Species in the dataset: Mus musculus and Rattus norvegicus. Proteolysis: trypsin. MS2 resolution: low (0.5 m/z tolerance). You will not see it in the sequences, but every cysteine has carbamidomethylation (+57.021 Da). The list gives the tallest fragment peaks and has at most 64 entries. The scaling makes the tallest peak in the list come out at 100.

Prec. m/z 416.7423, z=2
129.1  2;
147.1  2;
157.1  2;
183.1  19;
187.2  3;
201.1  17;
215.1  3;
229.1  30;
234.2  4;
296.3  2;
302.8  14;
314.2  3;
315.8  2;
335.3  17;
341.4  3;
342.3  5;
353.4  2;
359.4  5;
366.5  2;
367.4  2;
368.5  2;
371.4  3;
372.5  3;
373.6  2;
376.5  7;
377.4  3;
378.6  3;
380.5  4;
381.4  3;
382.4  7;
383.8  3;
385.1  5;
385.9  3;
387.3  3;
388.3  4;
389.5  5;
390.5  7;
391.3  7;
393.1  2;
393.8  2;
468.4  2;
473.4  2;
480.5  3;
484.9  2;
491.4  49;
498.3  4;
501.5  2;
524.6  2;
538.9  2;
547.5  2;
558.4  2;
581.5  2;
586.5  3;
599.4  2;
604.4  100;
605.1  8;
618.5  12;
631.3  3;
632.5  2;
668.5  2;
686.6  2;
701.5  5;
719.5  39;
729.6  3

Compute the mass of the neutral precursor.
The m/z less the proton mass (1.00728), all multiplied by 2, is 831.470 Da.

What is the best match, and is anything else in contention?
{"LDIK[+27.9949]TSK": "high"}

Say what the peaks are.
y(1) at 147.1; y(2) at 234.2; y(3) at 335.3; y(4) at 491.4; y(5) at 604.4; y(5)++ at 302.8; y(6) at 719.5; b(2) at 229.1; b(3) at 342.3; b(4) at 498.3; b(5) at 599.4; b(6) at 686.6; y(4)-H2O at 473.4; y(6)-H2O at 701.5; b(6)-H2O at 668.5; a(2) at 201.1